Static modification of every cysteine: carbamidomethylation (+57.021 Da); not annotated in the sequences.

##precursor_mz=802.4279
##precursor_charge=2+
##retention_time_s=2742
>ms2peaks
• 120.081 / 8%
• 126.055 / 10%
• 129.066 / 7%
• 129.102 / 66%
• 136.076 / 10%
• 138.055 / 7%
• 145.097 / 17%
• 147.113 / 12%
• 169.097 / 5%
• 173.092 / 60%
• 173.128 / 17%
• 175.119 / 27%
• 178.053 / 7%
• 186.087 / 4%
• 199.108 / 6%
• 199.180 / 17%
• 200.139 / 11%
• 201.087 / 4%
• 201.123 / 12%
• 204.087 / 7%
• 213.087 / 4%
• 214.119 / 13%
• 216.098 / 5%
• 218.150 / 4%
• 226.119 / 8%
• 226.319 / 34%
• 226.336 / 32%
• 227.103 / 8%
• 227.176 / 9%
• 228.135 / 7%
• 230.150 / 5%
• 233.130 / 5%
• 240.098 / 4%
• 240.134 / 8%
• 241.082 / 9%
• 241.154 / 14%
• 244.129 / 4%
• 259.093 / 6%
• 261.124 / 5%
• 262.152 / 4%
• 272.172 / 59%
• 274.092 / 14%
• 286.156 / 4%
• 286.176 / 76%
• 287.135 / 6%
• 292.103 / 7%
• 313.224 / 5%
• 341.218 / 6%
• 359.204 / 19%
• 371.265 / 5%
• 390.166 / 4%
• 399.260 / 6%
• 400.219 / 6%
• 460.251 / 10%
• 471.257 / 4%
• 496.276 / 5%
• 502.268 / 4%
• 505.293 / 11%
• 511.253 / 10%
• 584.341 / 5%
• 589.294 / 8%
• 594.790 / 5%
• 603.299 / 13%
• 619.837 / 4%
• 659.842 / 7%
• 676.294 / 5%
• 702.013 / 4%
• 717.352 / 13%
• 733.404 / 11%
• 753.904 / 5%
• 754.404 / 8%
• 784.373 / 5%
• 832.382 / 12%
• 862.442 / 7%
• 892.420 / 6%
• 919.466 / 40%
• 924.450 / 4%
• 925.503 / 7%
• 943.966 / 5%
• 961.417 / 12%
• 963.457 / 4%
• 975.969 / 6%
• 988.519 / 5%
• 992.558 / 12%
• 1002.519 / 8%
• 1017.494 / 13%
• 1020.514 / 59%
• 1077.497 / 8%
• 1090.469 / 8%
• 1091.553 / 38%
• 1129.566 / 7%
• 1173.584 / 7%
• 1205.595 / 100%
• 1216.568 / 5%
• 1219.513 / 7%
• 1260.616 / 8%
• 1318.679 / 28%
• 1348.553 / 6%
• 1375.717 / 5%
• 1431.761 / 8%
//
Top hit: TALINATGEEVAMRK (almost certain, 99%)
Mods: none | Monoisotopic mass: 1602.8399 Da | Precursor mass error: +0.8 ppm | Explained intensity: 46% | Measured neutral mass: 1602.841 Da
Peak annotations: y11 = 1205.60 | b3 = 286.18 | y1-H2O = 129.10 | b2 = 173.09 | y9 = 1020.51 | y8 = 919.47 | y10 = 1091.55 | y12 = 1318.68 | a2 = 145.10 | y11++ = 603.30 | y1 = 147.11 | y4 = 505.29 | y6 = 733.40 | y13 = 1431.76 | y12++ = 659.84 | y7 = 862.44 | int(LIN) = 341.22 | b4 = 399.26 | int(INAT) = 400.22 | int(NAT) = 287.14 | b5-NH3 = 496.28 | b6 = 584.34 | y11-NH3++ = 594.79 | a4 = 371.27

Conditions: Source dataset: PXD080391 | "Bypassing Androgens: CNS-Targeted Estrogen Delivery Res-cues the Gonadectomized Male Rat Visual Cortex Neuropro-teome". Species: Rattus norvegicus. Conditions of this sample: strain: Brown Norway; material: visual cortex; treatment: orchiectomy. Proteins were subjected to digestion with trypsin. Source instrument: Orbitrap Exploris 480.